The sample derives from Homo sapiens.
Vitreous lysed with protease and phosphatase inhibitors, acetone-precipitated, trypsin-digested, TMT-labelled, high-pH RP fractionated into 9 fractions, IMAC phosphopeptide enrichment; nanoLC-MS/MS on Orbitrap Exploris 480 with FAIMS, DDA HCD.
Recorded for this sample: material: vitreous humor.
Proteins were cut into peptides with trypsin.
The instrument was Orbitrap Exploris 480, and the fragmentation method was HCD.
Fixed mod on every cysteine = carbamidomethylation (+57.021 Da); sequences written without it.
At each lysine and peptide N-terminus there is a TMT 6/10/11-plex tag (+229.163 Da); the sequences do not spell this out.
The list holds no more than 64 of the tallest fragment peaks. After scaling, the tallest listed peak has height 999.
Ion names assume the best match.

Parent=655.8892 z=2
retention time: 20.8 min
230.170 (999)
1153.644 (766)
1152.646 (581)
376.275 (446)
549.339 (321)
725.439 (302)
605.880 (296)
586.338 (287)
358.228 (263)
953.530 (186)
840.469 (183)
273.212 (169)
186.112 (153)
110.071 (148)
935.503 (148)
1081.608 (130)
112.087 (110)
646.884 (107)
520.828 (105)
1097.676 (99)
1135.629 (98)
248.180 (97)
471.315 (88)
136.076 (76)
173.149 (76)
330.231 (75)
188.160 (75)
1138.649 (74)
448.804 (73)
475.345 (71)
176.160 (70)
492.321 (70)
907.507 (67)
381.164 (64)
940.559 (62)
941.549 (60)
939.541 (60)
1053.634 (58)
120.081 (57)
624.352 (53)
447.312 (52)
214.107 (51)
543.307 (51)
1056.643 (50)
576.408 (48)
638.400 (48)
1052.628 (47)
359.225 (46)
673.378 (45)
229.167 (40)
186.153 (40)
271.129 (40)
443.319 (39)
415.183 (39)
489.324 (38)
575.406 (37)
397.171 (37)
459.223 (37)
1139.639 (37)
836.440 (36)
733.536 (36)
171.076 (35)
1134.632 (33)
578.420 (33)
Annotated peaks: 230.170 -> intact tag | 376.275 -> y1 | 725.439 -> y4 | 586.338 -> b3 | 358.228 -> b1 | 840.469 -> y5 | 935.503 -> b6 | 646.884 -> p-H2O^2 | 471.315 -> b2 | 136.076 -> immonium Y | 330.231 -> a1 | 475.345 -> y2 | 907.507 -> a6 | 638.400 -> y3 | 673.378 -> b4 | 443.319 -> a2 | 836.440 -> b5
Peptide: QIN(deam)SYVK
Chance of being right: 99%
PTMs: deamidation on N3
Error: -0.7 ppm
Share of listed intensity explained: 40%
Protein's organism: Homo sapiens
Observed mass: 1309.764 Da